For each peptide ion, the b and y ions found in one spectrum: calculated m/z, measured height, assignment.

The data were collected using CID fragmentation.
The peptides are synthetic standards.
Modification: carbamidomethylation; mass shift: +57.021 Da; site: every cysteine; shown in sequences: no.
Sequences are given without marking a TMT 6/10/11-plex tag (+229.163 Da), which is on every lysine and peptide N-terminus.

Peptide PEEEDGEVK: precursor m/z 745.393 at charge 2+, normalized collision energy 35
* 331.208 [1] y4^2
* 376.276 [30] y1
* 388.721 [1] y5^2
* 456.266 [16] b2
* 475.344 [32] y2
* 517.764 [6] y7^2
* 582.285 [1] y8^2
* 585.308 [17] b3
* 604.387 [9] y3
* 661.408 [100] y4
* 714.351 [58] b4
* 776.435 [13] y5
* 829.378 [97] b5
* 886.399 [3] b6
* 905.478 [12] y6
* 1015.442 [27] b7
* 1034.520 [13] y7
* 1114.510 [19] b8
* 1163.563 [3] y8

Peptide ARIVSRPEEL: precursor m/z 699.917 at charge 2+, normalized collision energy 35
* 301.207 [1] b1
* 415.224 [3] y7^2
* 457.308 [16] b2
* 487.240 [3] y4
* 505.327 [3] b7^2
* 549.817 [1] y9^2
* 569.848 [16] b8^2
* 570.393 [16] b3
* 634.370 [45] b9^2
* 643.341 [100] y5
* 669.461 [10] b4
* 730.373 [1] y6
* 756.493 [1] b5
* 829.441 [3] y7
* 912.594 [3] b6
* 942.525 [5] y8

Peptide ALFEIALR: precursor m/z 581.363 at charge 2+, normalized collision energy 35
* 175.119 [11] y1
* 288.203 [3] y2
* 301.207 [21] b1
* 359.240 [4] y3
* 414.291 [19] b2
* 472.324 [79] y4
* 561.360 [14] b3
* 601.367 [7] y5
* 690.402 [100] b4
* 748.435 [25] y6
* 803.486 [30] b5
* 861.519 [27] y7
* 874.524 [62] b6
* 987.608 [31] b7

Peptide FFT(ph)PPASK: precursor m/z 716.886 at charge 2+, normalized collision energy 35
* 376.276 [3] y1
* 377.239 [3] b1
* 463.308 [2] y2
* 524.307 [2] b2
* 528.770 [3] y7^2
* 534.345 [3] y3
* 631.398 [5] y4
* 705.321 [2] b3
* 728.450 [100] y5
* 1056.533 [1] y7

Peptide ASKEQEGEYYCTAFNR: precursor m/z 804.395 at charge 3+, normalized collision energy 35
* 289.162 [1] y2
* 301.207 [11] b1
* 373.252 [5] b3^2
* 388.239 [5] b2
* 436.230 [4] y3
* 437.774 [31] b4^2
* 501.803 [22] b5^2
* 507.267 [9] y4
* 566.324 [58] b6^2
* 594.835 [22] b7^2
* 608.315 [16] y5
* 659.356 [100] b8^2
* 705.293 [2] y11^2
* 740.888 [62] b9^2
* 745.497 [6] b3
* 768.346 [45] y6
* 769.322 [15] y12^2
* 822.419 [35] b10^2
* 833.844 [1] y13^2
* 874.540 [5] b4
* 902.435 [30] b11^2
* 931.409 [35] y7
* 952.959 [24] b12^2
* 988.477 [35] b13^2
* 1002.598 [4] b5
* 1012.473 [10] y14^2
* 1055.989 [43] y15^2
* 1062.011 [14] b14^2
* 1094.472 [40] y8
* 1119.033 [61] b15^2
* 1131.641 [5] b6
* 1188.662 [1] b7
* 1223.515 [8] y9
* 1280.536 [43] y10
* 1317.705 [4] b8
* 1409.579 [9] y11
* 1480.768 [2] b9
* 1537.638 [9] y12
* 1643.832 [1] b10
* 1666.680 [2] y13

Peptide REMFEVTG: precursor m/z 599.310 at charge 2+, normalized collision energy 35
* 177.087 [3] y2
* 276.155 [1] y3
* 386.271 [3] b1
* 397.215 [8] b4^2
* 461.736 [100] b5^2
* 511.271 [43] b6^2
* 515.314 [4] b2
* 561.794 [48] b7^2
* 646.354 [2] b3
* 793.423 [4] b4
* 922.465 [22] b5
* 1021.534 [15] b6